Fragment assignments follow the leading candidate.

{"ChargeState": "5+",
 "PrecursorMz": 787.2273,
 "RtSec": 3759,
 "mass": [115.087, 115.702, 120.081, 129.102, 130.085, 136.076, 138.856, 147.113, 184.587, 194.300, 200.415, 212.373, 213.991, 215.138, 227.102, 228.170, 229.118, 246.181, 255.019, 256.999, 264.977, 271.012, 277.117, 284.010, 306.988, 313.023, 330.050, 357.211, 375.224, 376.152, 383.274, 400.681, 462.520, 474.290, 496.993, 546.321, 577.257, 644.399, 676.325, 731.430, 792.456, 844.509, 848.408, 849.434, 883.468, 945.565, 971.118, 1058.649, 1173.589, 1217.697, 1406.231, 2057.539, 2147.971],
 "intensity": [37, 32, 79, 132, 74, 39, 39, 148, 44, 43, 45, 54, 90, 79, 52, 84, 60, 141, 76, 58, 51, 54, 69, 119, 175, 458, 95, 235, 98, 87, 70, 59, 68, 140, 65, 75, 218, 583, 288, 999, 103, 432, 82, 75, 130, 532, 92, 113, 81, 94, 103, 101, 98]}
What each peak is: [(120.081, "immonium F"), (129.102, "a1"), (130.085, "y1-NH3"), (147.113, "y1"), (215.138, "LT internal"), (227.102, "EP internal"), (228.170, "y2-H2O"), (229.118, "VE internal"), (246.181, "y2"), (357.211, "y3-H2O"), (375.224, "y3"), (474.290, "y4"), (644.399, "y6"), (731.430, "y7"), (844.509, "y8"), (945.565, "y9"), (1058.649, "y10")]
Call: (carb)-LFLKEPVETAVDNNSKVKTASKLC(cam)SALTLSGLVEVK (prob. 90%)
Formula: C173H295N45O56S | Precursor mass error: -8.6 ppm | Organism: Homo sapiens | Observed mass: 3931.100 Da | Stretches of unproven order: L1-A26, G31-L32

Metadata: The origin of the sample is Homo sapiens. Fragmentation used: HCD.